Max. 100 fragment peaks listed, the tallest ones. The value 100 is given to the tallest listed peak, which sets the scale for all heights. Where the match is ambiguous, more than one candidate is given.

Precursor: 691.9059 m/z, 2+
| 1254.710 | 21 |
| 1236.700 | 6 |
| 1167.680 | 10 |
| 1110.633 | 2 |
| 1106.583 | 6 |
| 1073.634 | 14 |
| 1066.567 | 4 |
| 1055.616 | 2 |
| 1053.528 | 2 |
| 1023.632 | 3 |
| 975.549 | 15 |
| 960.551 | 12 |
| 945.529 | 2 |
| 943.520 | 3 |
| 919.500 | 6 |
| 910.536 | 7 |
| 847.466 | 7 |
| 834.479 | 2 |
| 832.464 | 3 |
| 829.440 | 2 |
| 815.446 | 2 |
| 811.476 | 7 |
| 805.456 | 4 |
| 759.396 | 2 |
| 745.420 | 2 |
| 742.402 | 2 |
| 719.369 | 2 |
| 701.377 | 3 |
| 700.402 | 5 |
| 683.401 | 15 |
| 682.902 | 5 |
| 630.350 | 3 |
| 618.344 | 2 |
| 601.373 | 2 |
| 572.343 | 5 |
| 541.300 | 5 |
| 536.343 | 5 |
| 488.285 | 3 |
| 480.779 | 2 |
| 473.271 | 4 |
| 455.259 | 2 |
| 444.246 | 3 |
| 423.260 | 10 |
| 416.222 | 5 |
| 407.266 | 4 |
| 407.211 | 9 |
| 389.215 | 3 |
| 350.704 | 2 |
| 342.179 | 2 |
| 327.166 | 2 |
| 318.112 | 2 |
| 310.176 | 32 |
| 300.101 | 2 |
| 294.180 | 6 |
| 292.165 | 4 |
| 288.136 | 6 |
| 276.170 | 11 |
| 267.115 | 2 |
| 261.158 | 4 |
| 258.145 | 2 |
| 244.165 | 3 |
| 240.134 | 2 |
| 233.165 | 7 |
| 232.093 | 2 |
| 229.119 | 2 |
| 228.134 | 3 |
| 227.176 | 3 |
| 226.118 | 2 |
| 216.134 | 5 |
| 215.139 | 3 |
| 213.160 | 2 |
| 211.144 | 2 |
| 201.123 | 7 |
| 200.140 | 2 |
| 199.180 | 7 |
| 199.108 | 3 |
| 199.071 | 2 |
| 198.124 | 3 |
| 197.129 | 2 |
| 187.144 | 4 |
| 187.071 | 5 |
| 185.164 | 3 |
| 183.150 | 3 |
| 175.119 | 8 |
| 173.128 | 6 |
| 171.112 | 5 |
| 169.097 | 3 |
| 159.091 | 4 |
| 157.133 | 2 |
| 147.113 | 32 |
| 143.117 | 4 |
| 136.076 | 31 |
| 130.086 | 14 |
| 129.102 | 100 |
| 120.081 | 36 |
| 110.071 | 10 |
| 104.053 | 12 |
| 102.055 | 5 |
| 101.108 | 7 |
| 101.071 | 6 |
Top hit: KSGSLVQFLLYK
Conf.: 0.99
Next best: none found
Mods: none | Chemical formula: C66H107N15O17 | Theoretical neutral mass: 1381.7969 Da | Backbone bonds with an ion: 10 of 11 | Taxon: Homo sapiens | Observed mass: 1381.797 Da | Residues whose order the peaks leave open: G3-S4
Interpreted peaks:
Imm-Q: 101.07
a1: 101.11
Imm-F: 120.08
y1-H2O: 129.10
y1-NH3: 130.09
Imm-Y: 136.08
y1: 147.11
int SL-CO: 173.13
int LV-CO: 185.16
b2-H2O: 198.12
b2-NH3: 199.11
int LL-CO: 199.18
int VQ-CO: 200.14
int SL: 201.12
int LV: 213.16
b2: 216.13
int LL: 227.18
int VQ: 228.13
int SGS: 232.09
int FL-CO: 233.17
int GSL-H2O: 240.13
int GSL: 258.15
int FL: 261.16
y2-H2O: 292.17
y2: 310.18
b4-H2O: 342.18
b7++: 350.70
int QFL: 389.22
y3: 423.26
b5-H2O: 455.26
b5: 473.27
b9++: 480.78
int LVQF: 488.29
y4: 536.34
b6: 572.34
precursor-H2O++: 682.90
b7: 700.40
y6: 811.48
b8: 847.47
y7: 910.54
b9-NH3: 943.52
b9: 960.55
y8: 1023.63
b10-H2O: 1055.62
b10: 1073.63
y10: 1167.68
b11: 1236.70
y11: 1254.71

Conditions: Species in the dataset: Homo sapiens and Mus musculus. The proteins had been digested by trypsin. Data were collected on Q Exactive.